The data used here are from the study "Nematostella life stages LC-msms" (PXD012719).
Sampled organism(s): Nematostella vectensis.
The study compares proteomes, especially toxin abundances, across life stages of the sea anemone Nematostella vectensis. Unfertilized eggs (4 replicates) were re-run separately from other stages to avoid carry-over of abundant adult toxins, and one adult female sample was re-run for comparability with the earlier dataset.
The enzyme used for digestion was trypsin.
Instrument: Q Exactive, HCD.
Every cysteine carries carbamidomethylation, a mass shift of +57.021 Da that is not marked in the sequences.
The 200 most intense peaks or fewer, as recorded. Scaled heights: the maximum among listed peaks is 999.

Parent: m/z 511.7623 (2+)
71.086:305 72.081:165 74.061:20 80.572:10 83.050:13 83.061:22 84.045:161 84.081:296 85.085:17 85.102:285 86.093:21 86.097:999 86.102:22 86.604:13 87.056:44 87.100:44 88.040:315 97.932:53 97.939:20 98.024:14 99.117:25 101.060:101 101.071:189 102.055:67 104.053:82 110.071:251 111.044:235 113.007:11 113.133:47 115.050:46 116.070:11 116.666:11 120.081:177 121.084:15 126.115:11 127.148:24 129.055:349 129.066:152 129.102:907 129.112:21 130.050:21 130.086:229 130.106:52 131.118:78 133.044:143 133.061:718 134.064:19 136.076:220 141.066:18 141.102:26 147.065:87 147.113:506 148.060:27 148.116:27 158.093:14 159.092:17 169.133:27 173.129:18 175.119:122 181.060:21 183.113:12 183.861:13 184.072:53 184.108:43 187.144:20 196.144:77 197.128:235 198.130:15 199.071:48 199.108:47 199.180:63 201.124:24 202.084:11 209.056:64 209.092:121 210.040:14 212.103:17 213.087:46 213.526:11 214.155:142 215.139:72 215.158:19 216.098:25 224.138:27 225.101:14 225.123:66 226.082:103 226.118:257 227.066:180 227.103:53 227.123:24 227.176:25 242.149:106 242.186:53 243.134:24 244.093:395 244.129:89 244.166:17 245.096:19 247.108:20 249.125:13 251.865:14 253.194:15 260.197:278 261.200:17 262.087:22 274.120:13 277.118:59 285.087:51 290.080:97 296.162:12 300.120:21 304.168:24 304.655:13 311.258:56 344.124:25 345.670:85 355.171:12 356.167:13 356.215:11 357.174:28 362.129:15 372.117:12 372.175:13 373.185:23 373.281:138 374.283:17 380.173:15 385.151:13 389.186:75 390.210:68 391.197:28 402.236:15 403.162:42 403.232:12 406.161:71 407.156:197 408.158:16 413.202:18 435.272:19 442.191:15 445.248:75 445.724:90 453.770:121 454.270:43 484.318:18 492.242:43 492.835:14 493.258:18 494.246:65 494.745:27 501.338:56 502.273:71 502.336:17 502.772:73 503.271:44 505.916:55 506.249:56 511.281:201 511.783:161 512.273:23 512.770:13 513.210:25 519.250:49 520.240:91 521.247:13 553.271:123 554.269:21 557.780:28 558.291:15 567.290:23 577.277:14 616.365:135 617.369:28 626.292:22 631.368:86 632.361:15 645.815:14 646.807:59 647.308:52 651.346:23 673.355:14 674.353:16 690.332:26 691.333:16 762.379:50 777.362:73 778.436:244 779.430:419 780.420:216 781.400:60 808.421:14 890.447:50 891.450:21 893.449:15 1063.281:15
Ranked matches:
1) DQYDQILK | 99%
Theoretical neutral mass: 1021.5080 Da; Intensity explained: 39%; Bonds covered: 6 of 7; Organism: Nematostella vectensis; Stretches of unproven order: D1-Q2
Assignments: y1 147.113, y2 260.197, y3 373.281, y4 501.338, y5 616.365, y6 779.430, b2 244.093, b3 407.156, y1-H2O 129.102, y1-NH3 130.086, y2-H2O 242.186, b2-H2O 226.082, b2-NH3 227.066, a1 88.040, a2 216.098, internal DQI 357.174, internal YDQI 520.240, imm Q-NH3 84.045, imm K-NH3 84.081, imm L/I 86.097, imm Q 101.071, imm Y 136.076, imm K-NH3 iso1 85.085, y1 iso1 148.116, b2 iso1 245.096, y2 iso1 261.200, y3 iso1 374.283, b3 iso1 408.158, internal YDQI iso1 521.247, y5 iso1 617.369